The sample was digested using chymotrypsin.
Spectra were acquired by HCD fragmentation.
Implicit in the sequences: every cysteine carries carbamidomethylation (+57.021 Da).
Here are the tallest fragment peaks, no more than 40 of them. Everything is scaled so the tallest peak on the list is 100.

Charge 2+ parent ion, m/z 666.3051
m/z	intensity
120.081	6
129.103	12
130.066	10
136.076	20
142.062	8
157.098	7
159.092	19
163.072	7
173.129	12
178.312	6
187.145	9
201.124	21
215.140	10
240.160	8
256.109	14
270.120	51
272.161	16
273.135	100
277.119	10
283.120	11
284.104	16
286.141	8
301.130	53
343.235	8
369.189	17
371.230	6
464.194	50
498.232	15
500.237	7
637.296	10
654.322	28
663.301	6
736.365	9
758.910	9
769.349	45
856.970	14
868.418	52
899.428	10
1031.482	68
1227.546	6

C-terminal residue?
Asparagine, symbol N.

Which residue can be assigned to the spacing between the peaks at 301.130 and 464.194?
Spacing 163.064 -> tyrosine (Y), residue mass 163.063.

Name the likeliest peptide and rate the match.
{"NWYVDGVEVHN": "99%"}

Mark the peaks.
270.12	y2
369.19	y3
498.23	y4
654.32	y6
769.35	y7
868.42	y8
1031.48	y9
301.13	b2
464.19	b3
637.30	y6-NH3
283.12	b2-H2O
284.10	b2-NH3
273.14	a2
129.10	internal GV-CO
157.10	internal GV
286.14	internal GVE
136.08	Imm-Y
159.09	Imm-W

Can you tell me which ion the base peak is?
m/z: 273.135 | Ion: a2 | Description: the first 2 residues (NW), charge 1+, minus CO

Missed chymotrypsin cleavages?
2, namely after W2 and Y3.